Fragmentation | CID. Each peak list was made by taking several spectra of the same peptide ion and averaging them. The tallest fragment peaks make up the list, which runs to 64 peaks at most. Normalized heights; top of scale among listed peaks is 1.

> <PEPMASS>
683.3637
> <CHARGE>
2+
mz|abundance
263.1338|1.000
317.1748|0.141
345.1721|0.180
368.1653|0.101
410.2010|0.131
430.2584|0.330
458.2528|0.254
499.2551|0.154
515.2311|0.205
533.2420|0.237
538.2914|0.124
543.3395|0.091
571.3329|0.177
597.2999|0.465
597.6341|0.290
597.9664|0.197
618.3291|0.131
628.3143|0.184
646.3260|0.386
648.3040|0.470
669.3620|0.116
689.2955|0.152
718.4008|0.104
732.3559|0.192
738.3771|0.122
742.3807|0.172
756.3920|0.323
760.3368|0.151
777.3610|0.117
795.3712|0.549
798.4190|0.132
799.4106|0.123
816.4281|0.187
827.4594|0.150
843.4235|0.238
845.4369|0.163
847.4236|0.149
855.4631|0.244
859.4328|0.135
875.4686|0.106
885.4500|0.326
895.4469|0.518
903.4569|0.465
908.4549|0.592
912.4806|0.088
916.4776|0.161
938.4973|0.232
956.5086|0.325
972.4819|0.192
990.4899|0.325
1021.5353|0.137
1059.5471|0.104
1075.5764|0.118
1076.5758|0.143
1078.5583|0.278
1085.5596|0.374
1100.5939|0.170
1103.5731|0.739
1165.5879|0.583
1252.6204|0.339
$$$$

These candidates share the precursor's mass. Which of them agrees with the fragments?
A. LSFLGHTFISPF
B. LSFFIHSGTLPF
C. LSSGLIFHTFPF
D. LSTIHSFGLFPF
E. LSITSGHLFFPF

Option C. Number of matched b and y ions: 6 for A, 5 for B, 16 for C, 7 for D and 6 for E.

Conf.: high
Peak annotations: [(263.13, "y(2)"), (317.17, "a(4)"), (345.17, "b(4)"), (410.20, "y(3)"), (430.26, "a(5)"), (458.25, "b(5)"), (499.26, "IFHT internal"), (533.24, "FHTF internal"), (543.34, "a(6)"), (571.33, "b(6)"), (648.30, "y(5)"), (718.40, "b(7)"), (777.36, "y(6)-H2O"), (795.37, "y(6)"), (827.46, "a(8)"), (855.46, "b(8)"), (908.45, "y(7)"), (938.50, "b(9)-H2O"), (956.51, "b(9)"), (1021.54, "y(8)"), (1075.58, "a(10)"), (1076.58, "a(10) iso1"), (1078.56, "y(9)"), (1085.56, "b(10)-H2O"), (1103.57, "b(10)"), (1165.59, "y(10)"), (1252.62, "y(11)")]